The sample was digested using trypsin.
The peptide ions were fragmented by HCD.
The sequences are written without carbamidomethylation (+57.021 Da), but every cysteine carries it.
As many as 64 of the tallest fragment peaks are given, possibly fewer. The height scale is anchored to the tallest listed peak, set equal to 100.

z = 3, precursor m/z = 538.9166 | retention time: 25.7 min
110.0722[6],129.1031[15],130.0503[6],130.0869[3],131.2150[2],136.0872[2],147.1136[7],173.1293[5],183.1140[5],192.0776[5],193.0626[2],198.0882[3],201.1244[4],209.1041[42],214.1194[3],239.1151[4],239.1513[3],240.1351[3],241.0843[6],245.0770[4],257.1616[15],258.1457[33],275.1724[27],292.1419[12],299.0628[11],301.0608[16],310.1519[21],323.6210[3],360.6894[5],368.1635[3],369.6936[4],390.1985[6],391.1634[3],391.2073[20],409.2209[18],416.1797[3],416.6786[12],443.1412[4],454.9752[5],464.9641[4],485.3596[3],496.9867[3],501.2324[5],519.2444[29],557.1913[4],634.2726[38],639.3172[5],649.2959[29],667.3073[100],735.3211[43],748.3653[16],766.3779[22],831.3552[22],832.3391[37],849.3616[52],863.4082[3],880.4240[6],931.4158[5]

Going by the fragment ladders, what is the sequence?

Since the precursor at m/z 538.9166 has charge 3+, its neutral mass is 1613.728 Da.

Beginning at water plus a proton (19.018), read the y ions from the C-terminus:
y1 147.1136: +128.0958 = K
y2 275.1724: +128.0588 = Q
y3 390.1985: +115.0261 = D
y4 519.2444: +129.0459 = E
y5 634.2726: +115.0282 = D
y6 735.3211: +101.0485 = T
y7 849.3616: +114.0405 = N
The whole peptide (MH+) lies 765.37 above the last y ion, matching an unassigned stretch

b series (read from the N-terminus; start 1.007, a proton):
b2 209.1041: +208.0968 = tentatively A + H, order unknown
b3 310.1519: +101.0478 = T
b4 409.2209: +99.0690 = V
b6 667.3073: +258.0864 = a mass that would fit E + E
b7 766.3779: +99.0706 = V
b8 880.4240: +114.0461 = N

Putting the steps together: [208.0968 Da]TV[258.0864 Da]VNTDEDQK. This is not a full sequence.

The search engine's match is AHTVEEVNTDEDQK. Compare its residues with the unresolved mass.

208.0968 = AH (calculated 208.096)
258.0864 = EE (calculated 258.085)
The whole peptide comes to 1613.717 Da, against 1613.728 measured.

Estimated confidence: 99%
Assigned peaks: b6 (667.3073); y7 (849.3616); y6 (735.3211); b2 (209.1041); y5 (634.2726); y7-NH3 (832.3391); y2-NH3 (258.1457); b6-H2O (649.2959); y4 (519.2444); y2 (275.1724); b7 (766.3779); y7-H2O (831.3552); b3 (310.1519); b4-H2O (391.2073); b4 (409.2209); b7-H2O (748.3653); y1-H2O (129.1031); y2-H2O (257.1616); b3-H2O (292.1419); y1 (147.1136); y3 (390.1985); b8 (880.4240); immonium H (110.0722); a6 (639.3172); y4-H2O (501.2324); int TV-CO (173.1293); int TV-H2O (183.1140); int HT (239.1151); int DE (245.0770); int TV (201.1244); y7-H2O++ (416.1797); y6++ (368.1635); int VN (214.1194); y1-NH3 (130.0869)